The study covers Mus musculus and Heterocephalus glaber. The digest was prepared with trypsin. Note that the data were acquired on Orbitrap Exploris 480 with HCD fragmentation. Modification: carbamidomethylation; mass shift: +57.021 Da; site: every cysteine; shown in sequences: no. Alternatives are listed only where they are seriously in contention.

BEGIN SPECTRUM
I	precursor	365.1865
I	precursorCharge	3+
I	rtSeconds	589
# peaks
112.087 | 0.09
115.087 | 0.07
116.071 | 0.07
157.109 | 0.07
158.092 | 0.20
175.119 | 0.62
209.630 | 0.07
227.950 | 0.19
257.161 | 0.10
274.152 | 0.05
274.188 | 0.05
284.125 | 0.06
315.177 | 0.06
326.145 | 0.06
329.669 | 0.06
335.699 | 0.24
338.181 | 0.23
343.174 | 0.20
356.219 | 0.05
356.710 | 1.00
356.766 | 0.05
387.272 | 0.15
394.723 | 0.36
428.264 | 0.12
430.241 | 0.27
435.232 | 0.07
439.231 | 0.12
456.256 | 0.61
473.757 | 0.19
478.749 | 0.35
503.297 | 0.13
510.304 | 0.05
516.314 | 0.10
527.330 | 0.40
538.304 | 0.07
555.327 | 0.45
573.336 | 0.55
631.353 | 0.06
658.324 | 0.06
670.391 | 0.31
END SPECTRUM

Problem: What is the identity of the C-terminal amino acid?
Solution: Arginine (R)

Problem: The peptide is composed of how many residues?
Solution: It has 9 residues.

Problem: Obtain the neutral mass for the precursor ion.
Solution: Mass (neutral) 1092.538 Da, computed as (m/z − 1.00728) × 3.

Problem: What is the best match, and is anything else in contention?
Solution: M[Oxidation]SALQESRR
ID confidence: 99%
Could also be: n/a

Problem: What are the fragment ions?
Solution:
immonium R-17	112.09
y1-18	157.11
y1-17	158.09
y1	175.12
y3^2+	209.63
y4^2+	274.15
y5-17^2+	329.67
y5^2+	338.18
y6^2+	394.72
y7^2+	430.24
y8^2+	473.76
y5-17	658.32